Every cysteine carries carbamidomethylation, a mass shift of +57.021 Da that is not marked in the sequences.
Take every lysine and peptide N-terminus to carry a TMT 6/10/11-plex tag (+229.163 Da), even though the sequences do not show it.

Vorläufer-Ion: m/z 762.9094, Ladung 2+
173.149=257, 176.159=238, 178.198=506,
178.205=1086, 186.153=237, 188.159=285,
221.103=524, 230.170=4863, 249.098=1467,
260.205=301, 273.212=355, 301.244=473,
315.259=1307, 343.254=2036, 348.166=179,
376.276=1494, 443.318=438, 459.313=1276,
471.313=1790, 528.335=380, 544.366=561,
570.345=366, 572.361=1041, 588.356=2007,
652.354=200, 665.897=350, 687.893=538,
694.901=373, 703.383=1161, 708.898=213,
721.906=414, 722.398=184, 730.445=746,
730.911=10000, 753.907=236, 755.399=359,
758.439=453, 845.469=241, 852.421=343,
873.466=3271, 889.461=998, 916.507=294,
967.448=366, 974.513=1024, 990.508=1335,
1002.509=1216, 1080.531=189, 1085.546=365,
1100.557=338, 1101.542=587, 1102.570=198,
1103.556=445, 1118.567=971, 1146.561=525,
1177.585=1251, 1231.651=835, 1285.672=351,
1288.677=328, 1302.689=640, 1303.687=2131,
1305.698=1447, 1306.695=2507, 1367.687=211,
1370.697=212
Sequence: LQTWDEM[Oxidation]K 99%
Mods: oxidation on M7 | Molecular formula: C62[13C]8H111N13[15N]2O20S | Theoretical neutral mass: 1523.8060 Da | Backbone bonds with an ion: 7 of 7 | From protein: Antiviral innate immune response receptor RIG-I (Rigi, Q6Q899) | Taxon: Mus musculus | Observed mass: 1523.804 Da
Peak labels:
376.276  y1
652.354  y3
343.254  b1
471.313  b2
572.361  b3
758.439  b4
873.466  b5
1002.509  b6
459.313  y2-64
588.356  y3-64
703.383  y4-64
889.461  y5-64
990.508  y6-64
1118.567  y7-64
1085.546  b7-64
315.259  a1
443.318  a2
544.366  a3
730.445  a4
845.469  a5
974.513  a6
730.911  parent-64^2
753.907  parent-18^2
230.170  tag ion

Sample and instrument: Organism of origin: Mus musculus. Conditions of this sample: run type: fraction series; material: liver; genotype: Hlcs floxed; time: 24 h fasted; tmt mix: eGFP-injected control and iCre-injected Hlcs liver knockout; fraction: 4. Proteins were cut into peptides with trypsin. Precursors were fragmented using HCD; instrument: Orbitrap Fusion Lumos.